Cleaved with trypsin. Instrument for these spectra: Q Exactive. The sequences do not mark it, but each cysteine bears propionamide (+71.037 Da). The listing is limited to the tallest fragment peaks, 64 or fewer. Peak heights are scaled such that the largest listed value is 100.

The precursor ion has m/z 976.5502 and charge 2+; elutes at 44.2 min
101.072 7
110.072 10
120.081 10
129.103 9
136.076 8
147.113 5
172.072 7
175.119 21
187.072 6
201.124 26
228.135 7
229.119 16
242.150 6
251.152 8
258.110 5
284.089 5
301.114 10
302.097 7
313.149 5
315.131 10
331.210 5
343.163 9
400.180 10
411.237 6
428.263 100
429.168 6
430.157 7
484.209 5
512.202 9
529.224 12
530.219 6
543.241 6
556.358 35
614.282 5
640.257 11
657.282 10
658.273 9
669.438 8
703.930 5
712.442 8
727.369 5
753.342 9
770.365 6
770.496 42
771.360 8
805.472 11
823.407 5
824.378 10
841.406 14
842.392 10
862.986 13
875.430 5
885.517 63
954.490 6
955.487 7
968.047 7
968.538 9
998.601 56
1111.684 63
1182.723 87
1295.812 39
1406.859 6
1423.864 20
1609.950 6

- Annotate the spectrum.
  101.072 → imm. Q
172.072 → int(NG)
175.119 → y1
187.072 → int(GE)
201.124 → a2
228.135 → int(LN)
229.119 → b2
242.150 → int(QL)
258.110 → int(EQ)
301.114 → int(NGE)
315.131 → int(GEQ)
331.210 → y3
343.163 → b3
400.180 → b4
411.237 → y4-NH3
428.263 → y4
512.202 → b5-NH3
529.224 → b5
556.358 → y5
640.257 → b6-NH3
657.282 → b6
669.438 → y6
703.930 → y13-NH3 2+
712.442 → y13 2+
753.342 → b7-NH3
770.365 → b7
770.496 → y7
805.472 → y15 2+
824.378 → b8-NH3
841.406 → b8
885.517 → y8
954.490 → b9
998.601 → y9
1111.684 → y10
1182.723 → y11
1295.812 → y12
1423.864 → y13

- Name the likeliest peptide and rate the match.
  DLNGEQLALIDTIKPGVR
Confidence: 99%
Not ruled out: none

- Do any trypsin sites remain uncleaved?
  No missed sites.

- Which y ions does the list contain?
  y1, y3, y4, y5, y6, y7, y8, y9, y10, y11, y12, y13 and y15.